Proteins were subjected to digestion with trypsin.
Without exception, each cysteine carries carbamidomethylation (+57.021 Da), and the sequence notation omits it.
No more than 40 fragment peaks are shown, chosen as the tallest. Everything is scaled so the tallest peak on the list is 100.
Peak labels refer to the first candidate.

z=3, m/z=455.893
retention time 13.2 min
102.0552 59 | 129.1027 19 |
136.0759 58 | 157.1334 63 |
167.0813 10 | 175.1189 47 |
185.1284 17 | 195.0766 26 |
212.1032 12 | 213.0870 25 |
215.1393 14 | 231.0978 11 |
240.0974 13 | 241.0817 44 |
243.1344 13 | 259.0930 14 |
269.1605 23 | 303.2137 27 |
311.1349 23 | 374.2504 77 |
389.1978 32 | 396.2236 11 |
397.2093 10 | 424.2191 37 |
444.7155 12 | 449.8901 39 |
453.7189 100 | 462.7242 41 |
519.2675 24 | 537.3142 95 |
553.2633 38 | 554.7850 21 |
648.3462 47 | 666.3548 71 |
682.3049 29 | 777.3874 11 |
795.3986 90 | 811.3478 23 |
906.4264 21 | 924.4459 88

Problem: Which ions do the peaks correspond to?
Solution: y1 = 175.1189; y2 = 303.2137; y3 = 374.2504; y4 = 537.3142; y4^2 = 269.1605; y5 = 666.3548; y6 = 795.3986; y7 = 924.4459; y7^2 = 462.7242; y8^2 = 519.2675; y9^2 = 554.7850; y5-H2O = 648.3462; y6-H2O = 777.3874; y6-H2O^2 = 389.1978; y7-H2O = 906.4264; y7-H2O^2 = 453.7189; b2-H2O = 240.0974; b2-NH3 = 241.0817; b3-H2O = 311.1349; b4-H2O = 424.2191; b5-H2O = 553.2633; b6-H2O = 682.3049; b7-H2O = 811.3478; p-H2O^3 = 449.8901; internal AI-CO = 157.1334; internal AI = 185.1284; internal IE-CO = 215.1393; internal EE-CO = 231.0978; internal IE = 243.1344; internal EE = 259.0930; imm E = 102.0552; imm Y = 136.0759

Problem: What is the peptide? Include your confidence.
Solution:
1. QEAIEEEYAKR (0.99)

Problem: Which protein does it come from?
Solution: RPEL repeat protein (SMACR_07386, A0A8S8ZGV9), residues 107 to 117.

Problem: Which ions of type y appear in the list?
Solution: y1, y2, y3, y4, y5, y6, y7, y8 and y9.

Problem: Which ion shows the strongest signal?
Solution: m/z 453.7189 is y7-H2O^2: the last 7 residues (EEEYAKR), charge 2+ after loss of water.

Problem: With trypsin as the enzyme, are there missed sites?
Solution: 1, namely after K10.